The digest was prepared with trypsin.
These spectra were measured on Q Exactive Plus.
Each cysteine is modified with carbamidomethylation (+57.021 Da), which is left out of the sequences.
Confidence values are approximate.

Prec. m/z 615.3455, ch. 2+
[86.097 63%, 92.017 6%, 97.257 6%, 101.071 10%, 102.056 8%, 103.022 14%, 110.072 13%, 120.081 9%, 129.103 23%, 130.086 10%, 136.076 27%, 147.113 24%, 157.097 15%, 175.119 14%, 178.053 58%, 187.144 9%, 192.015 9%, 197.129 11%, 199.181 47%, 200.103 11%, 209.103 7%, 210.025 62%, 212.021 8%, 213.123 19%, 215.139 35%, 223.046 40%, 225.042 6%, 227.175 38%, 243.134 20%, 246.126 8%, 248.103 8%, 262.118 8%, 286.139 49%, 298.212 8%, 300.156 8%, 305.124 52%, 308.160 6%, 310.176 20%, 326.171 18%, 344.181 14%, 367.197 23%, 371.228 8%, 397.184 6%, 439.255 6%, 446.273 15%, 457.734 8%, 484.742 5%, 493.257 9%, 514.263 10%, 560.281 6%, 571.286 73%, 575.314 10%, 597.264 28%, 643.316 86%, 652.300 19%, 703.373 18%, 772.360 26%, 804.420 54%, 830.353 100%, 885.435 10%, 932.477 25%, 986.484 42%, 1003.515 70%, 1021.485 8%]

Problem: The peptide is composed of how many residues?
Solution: It has 11 residues.

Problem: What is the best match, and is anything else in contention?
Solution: LLAQTQEALSR (firm, 99%)

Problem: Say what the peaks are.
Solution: 1003.515 is y9; 86.097 is L/I immonium; 804.420 is y7; 199.181 is a2; 986.484 is y9-NH3; 227.175 is b2; 932.477 is y8; 703.373 is y6; 446.273 is y4; 175.119 is y1; 575.314 is y5; 101.071 is Q immonium; 493.257 is y9-H2O 2+; 457.734 is y8-H2O 2+; 298.212 is b3; 102.056 is E immonium

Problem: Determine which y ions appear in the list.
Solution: y1, y4, y5, y6, y7, y8 and y9.

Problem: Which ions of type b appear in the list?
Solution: b2 and b3.

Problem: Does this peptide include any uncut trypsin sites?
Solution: No missed cleavages.

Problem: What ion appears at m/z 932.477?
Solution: That's y8 at m/z 932.477, in other words the last 8 residues (QTQEALSR), charge 1+.